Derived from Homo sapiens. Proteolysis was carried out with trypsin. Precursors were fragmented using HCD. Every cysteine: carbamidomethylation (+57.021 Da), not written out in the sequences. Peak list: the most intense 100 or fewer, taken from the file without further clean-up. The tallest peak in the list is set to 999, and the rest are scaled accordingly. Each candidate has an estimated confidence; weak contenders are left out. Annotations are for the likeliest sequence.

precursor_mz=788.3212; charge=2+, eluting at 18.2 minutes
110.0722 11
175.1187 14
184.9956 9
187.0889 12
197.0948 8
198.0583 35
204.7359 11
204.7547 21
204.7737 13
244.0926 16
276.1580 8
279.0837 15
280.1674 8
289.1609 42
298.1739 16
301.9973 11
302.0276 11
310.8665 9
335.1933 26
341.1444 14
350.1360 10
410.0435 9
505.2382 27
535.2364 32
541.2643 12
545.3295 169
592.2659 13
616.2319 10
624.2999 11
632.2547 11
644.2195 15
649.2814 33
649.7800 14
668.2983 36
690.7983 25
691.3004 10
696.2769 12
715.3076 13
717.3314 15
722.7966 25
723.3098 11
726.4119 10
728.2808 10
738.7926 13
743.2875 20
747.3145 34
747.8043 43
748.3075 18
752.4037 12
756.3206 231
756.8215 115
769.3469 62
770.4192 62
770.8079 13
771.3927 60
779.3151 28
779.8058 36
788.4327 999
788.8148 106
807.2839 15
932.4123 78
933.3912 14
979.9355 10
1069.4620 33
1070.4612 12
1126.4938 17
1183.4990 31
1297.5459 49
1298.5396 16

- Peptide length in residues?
  It has 13 residues.

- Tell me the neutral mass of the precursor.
  Taking the proton mass 1.00728 off the m/z and then multiplying by 2 gives 1574.628 Da.

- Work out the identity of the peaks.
  175.1187: y(1) +R, 289.1609: y(2) +N, 505.2382: y(4) +SE, 668.2983: y(5) +Y, 769.3469: y(6) +T, 932.4123: y(7) +Y, 1069.4620: y(8) +H, 535.2364: y(8) 2+, 1126.4938: y(9) +G, 1183.4990: y(10) +G, 592.2659: y(10) 2+, 1297.5459: y(11) +N, 649.2814: y(11) 2+, 722.7966: y(12) 2+ +M(ox), 279.0837: b(2) +MM(ox), 644.2195: b(6), 807.2839: b(7) +Y, 690.7983: y(12)-CH4SO 2+, 743.2875: b(7)-CH4SO, 616.2319: a(6), 756.3206: prec-CH4SO 2+, 779.3151: prec-H2O 2+, 779.8058: prec-NH3 2+, 110.0722: imm(H), 649.7800: y(11) 2+ 13C, 691.3004: y(12)-CH4SO 2+ 13C, 756.8215: prec-CH4SO 2+ 13C, 1070.4612: y(8) 13C, 1298.5396: y(11) 13C

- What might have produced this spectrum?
  1. MM(ox)NGGHYTYSENR (90%)
2. M(ox)MNGGHYTYSENR (5%)
The fragments leave the site open.

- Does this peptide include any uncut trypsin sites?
  It has none.

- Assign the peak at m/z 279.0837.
  m/z 279.0837 is b(2): the first 2 residues (MM), charge 1+.

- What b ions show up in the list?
  b2, b6 and b7.

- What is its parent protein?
  Parkinson disease protein 7 (PARK7, Q99497), residues 133 to 145.